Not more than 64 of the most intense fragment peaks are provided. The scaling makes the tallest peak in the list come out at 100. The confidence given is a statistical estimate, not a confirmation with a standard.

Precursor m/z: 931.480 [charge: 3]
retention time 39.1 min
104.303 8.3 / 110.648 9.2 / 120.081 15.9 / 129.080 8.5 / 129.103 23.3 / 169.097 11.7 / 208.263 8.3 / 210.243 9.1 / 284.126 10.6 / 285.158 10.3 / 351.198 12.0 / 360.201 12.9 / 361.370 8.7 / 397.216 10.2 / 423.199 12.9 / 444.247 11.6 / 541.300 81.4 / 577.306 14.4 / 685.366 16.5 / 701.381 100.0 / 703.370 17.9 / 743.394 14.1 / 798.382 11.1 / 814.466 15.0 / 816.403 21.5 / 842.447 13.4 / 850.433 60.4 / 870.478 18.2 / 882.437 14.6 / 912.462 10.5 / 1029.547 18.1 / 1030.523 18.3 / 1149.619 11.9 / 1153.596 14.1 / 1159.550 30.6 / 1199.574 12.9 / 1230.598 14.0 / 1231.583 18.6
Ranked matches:
* NGITVEMAITPYPQQSLVPNTYDLK | highly likely
Mods: none
Chemical formula: C125H198N30O40S
Monoisotopic mass: 2791.4102 Da
Intensity explained: 27%
Cleavages seen: 6 of 24
Source protein: YtkA-like (DEACI_0716, A0A8S0XV77)
Location: 51-75
Protein's organism: Acididesulfobacillus acetoxydans
Order not fixed by the main ion series: N1-I3, T4-A8, I9-T10, P11-P13, S16-V18, P19-K25
Annotated peaks: 850.433 [y7], 1149.619 [y10 +SLV], 703.370 [y12 2+ +QQ], 285.158 [b3 +NGI], 816.403 [b8], 1030.523 [b10 +IT], 129.103 [y1-H2O], 743.394 [y13-NH3 2+], 798.382 [b8-H2O], 912.462 [b9-NH3]
Looks chimeric with: AKIEGWGSTVIGQSFADDDIPMIQGR, 3+, precursor 931.13. Ions: 360.201 [y3], 685.366 [b6], 701.381 [y6], 814.466 [y7], 1159.550 [y10]

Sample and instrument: The biological material was derived from Acididesulfobacillus acetoxydans. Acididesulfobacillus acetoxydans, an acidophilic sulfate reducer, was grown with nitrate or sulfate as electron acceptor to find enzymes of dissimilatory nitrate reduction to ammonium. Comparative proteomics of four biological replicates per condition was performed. Experimental condition: strain: DSM 29876; material: cells; medium: anoxic basal medium with glycerol and yeast extract; time: mid-exponential phase; treatment: nitrate as electron acceptor (20 mM nitrate). Enzymatic digestion was performed using trypsin. These are HCD spectra acquired on Orbitrap Exploris 480.